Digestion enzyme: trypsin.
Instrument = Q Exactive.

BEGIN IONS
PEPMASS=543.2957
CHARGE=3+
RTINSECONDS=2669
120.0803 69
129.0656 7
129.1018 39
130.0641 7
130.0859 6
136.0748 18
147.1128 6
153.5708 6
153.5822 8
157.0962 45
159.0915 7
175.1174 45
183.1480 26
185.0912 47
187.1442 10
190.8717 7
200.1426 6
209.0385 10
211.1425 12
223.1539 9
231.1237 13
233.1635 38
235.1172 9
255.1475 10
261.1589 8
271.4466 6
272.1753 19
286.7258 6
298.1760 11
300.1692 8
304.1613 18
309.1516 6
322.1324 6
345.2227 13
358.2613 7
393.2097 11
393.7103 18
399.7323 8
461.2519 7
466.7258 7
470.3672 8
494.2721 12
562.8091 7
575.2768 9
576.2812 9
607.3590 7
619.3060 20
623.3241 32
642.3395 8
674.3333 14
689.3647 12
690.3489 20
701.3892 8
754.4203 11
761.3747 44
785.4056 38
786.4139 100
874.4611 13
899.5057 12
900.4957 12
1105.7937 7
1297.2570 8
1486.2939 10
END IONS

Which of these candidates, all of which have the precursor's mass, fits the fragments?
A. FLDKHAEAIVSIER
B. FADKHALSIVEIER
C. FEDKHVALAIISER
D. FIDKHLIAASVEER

Candidate D. Matched b and y ions: 5 for A, 2 for B, 3 for C and 10 for D.

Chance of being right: 0.99
What each peak is:
- 175.1174: y_1
- 304.1613: y_2
- 619.3060: y_5
- 690.3489: y_6
- 761.3747: y_7
- 874.4611: y_8
- 494.2721: y_9²⁺
- 562.8091: y_10²⁺
- 261.1589: b_2
- 754.4203: b_6
- 623.3241: b_5-H2O
- 233.1635: a_2
- 120.0803: immonium F